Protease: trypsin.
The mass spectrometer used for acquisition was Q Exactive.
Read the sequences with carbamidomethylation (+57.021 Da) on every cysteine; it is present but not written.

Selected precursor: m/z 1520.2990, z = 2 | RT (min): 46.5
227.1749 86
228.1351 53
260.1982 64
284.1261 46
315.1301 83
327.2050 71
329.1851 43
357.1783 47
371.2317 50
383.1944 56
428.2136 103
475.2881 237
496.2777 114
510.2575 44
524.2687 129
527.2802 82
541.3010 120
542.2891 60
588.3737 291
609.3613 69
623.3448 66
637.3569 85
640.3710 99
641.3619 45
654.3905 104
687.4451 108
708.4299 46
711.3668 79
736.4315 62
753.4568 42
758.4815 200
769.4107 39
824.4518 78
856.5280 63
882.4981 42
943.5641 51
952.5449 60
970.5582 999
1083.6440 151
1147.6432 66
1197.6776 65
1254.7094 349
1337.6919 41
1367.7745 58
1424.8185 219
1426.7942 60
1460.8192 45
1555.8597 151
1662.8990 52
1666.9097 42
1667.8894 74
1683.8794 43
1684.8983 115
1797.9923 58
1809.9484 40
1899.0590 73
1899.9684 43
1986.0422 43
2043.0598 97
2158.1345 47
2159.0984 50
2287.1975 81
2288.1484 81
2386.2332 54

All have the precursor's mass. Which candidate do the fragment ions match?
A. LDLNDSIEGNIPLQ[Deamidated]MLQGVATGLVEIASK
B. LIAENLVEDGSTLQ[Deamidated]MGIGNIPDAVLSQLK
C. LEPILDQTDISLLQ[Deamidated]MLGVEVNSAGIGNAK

Answer: B, LIAENLVEDGSTLQ[Deamidated]MGIGNIPDAVLSQLK.

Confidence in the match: 99%
What each peak is: 260.1982 (y2), 475.2881 (y4), 588.3737 (y5), 687.4451 (y6), 758.4815 (y7), 970.5582 (y9), 1083.6440 (y10), 1197.6776 (y11), 1254.7094 (y12), 1367.7745 (y13), 1424.8185 (y14), 1555.8597 (y15), 1684.8983 (y16), 1797.9923 (y17), 1899.0590 (y18), 1986.0422 (y19), 2043.0598 (y20), 2158.1345 (y21), 2287.1975 (y22), 2386.2332 (y23), 227.1749 (b2), 541.3010 (b5), 654.3905 (b6), 753.4568 (b7), 882.4981 (b8), 371.2317 (y3-NH3), 952.5449 (y9-H2O), 1666.9097 (y16-H2O), 1667.8894 (y16-NH3), 524.2687 (b5-NH3), 637.3569 (b6-NH3), 736.4315 (b7-NH3), 1337.6919 (b13-H2O), 228.1351 (NL internal), 284.1261 (PDA internal), 315.1301 (AEN internal), 327.2050 (NLV internal), 329.1851 (LSQ internal), 357.1783 (ENL internal), 383.1944 (PDAV internal), 428.2136 (IAEN internal), 496.2777 (PDAVL internal)